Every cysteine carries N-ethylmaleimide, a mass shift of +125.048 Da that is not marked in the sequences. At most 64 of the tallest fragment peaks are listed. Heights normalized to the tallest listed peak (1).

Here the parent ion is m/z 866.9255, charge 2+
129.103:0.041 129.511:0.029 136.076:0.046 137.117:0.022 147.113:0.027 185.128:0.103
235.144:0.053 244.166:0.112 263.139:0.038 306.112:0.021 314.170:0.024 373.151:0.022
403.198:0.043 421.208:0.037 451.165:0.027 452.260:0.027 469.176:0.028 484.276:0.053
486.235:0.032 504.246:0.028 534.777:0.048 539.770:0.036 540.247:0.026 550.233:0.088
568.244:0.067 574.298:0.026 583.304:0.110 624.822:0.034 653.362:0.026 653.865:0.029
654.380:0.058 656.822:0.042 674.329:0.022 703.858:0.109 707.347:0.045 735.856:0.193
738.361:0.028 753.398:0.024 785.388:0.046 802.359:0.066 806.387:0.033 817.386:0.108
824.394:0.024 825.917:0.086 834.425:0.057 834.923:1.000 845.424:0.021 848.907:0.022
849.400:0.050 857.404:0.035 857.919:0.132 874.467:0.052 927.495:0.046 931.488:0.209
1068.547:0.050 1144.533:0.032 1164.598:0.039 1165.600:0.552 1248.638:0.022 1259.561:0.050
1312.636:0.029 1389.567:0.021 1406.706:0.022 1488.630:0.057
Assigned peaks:
- 136.076: imm(Y)
- 185.128: y1
- 235.144: a2
- 263.139: b2
- 306.112: int(GTM[Oxidation])
- 314.170: y2
- 403.198: b4-H2O
- 421.208: b4
- 469.176: int(YGTM[Oxidation])
- 484.276: y4
- 504.246: b5-CH4SO
- 534.777: y10++
- 540.247: a5
- 550.233: b5-H2O
- 568.244: b5
- 574.298: y11-H2O++
- 583.304: y11++
- 624.822: y12-CH4SO++
- 654.380: y6
- 656.822: y12++
- 703.858: y14-CH4SO++
- 707.347: y13++
- 735.856: y14++
- 738.361: b7-CH4SO
- 785.388: y15-CH4SO++
- 802.359: b7
- 817.386: y15++
- 834.923: precursor-CH4SO++
- 857.919: precursor-H2O++
- 874.467: y8
- 931.488: y9
- 1068.547: y10
- 1165.600: y11
- 1248.638: y12-CH4SO
- 1312.636: y12
- 1406.706: y14-CH4SO
Candidate: VYGTM[Oxidation]PHGGYGLGLER[Label:13C(6)15N(4)]
Posterior probability: 0.99
Chemical formula: C70[13C]6H115N17[15N]4O23S; Bond coverage: 12 of 15; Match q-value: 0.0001; Protein: Asparagine--tRNA ligase, cytoplasmic (AsnRS, Q9V434); Position in protein: 517-532; Species: Drosophila melanogaster; Stretches of unproven order: G9-Y10, G11-L12, G13-L14

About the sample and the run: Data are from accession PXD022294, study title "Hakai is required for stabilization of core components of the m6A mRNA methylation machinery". organism=Drosophila melanogaster. Sample conditions: strain: S2R+; material: cells; silac mix: Hakai knockdown (heavy) vs lacZ control knockdown (light), forward. The protease used was trypsin. These are HCD spectra acquired on Q Exactive Plus.